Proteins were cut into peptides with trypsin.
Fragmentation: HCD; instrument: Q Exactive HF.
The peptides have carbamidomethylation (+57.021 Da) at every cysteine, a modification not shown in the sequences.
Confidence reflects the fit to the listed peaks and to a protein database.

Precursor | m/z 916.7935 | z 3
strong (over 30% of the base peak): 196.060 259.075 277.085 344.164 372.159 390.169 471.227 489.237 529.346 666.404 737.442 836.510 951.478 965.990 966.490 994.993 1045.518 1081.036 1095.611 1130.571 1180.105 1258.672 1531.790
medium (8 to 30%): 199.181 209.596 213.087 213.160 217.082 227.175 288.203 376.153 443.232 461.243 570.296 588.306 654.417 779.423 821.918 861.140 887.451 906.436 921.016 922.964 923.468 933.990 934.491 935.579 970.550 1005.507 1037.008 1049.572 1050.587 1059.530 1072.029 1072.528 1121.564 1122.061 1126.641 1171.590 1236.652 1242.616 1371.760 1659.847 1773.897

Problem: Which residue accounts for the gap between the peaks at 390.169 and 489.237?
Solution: The step is 99.068; valine (V) has residue mass 99.068 and matches it.

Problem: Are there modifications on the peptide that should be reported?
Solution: Yes: oxidation on M2.

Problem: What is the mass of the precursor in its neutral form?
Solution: 2747.359 Da [(m/z − 1.00728) × 3].

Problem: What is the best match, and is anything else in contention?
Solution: EM[+15.9949]IVVATSGANQCLYCVVAHGAILR
Estimated probability: 0.99
Also possible: none

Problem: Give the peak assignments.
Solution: int. IL-CO at 199.18; b2-CH4SO at 213.09; int. IV at 213.16; int. IL at 227.18; b2-H2O at 259.08; b2 at 277.09; y2 at 288.20; b3-H2O at 372.16; b3 at 390.17; a4 at 461.24; b4-H2O at 471.23; b4 at 489.24; y5 at 529.35; b5-H2O at 570.30; b5 at 588.31; y6 at 666.40; y7 at 737.44; y14-NH3^2+ at 821.92; y8 at 836.51; y15^2+ at 887.45; y16^2+ at 922.96; y16^2+ isotope at 923.47; y9 at 935.58; y17^2+ at 951.48; y18^2+ at 994.99; y19-NH3^2+ at 1037.01; y19^2+ at 1045.52; y20-H2O^2+ at 1072.03; y20-NH3^2+ at 1072.53; y20^2+ at 1081.04; y10 at 1095.61; y21-H2O^2+ at 1121.56; y21-NH3^2+ at 1122.06; y21^2+ at 1130.57; y22-NH3^2+ at 1171.59; y22^2+ at 1180.11; y23^2+ at 1236.65; y11 at 1258.67; y12 at 1371.76; y13 at 1531.79; y14 at 1659.85; y15 at 1773.90

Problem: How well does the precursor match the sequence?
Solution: We calculate m/z 916.7925, so the error is +1.1 ppm.